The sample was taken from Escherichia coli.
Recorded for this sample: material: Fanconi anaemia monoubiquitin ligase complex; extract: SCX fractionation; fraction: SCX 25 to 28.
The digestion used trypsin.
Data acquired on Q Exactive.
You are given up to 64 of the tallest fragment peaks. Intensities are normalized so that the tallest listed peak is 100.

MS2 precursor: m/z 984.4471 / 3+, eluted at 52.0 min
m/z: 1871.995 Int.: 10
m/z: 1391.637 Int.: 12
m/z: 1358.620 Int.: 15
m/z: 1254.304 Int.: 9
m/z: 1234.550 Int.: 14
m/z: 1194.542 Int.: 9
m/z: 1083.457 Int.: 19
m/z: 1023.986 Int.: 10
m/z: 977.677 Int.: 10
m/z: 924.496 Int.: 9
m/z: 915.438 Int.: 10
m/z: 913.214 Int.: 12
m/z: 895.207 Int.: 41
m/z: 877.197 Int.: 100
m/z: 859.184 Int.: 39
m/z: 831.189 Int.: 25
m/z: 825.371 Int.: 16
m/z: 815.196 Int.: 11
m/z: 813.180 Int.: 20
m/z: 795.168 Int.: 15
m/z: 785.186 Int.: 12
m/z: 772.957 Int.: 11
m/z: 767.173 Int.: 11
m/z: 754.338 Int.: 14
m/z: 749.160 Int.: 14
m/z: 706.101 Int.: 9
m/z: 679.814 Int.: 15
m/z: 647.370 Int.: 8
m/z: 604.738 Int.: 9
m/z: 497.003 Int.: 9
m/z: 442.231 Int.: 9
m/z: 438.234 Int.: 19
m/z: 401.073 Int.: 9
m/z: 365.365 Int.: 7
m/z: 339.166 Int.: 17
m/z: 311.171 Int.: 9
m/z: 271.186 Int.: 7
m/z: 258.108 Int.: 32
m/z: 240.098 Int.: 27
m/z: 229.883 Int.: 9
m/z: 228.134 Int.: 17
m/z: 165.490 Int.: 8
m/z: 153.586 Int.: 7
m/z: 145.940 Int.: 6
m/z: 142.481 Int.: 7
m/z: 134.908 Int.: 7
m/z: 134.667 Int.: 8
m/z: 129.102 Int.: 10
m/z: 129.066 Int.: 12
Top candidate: EQVQSM[Oxidation]GAEFLELDFKEEAGSGDGYAK
Match confidence: about even
Neutral mass: 2950.319 Da
Peaks accounted for: y1-H2O = 129.102; b2-H2O = 240.098; b2 = 258.108; b3-H2O = 339.166; y4 = 438.234; y13 2+ = 679.814; y8 = 754.338; y9 = 825.371; y11 = 1083.457; y13 = 1358.620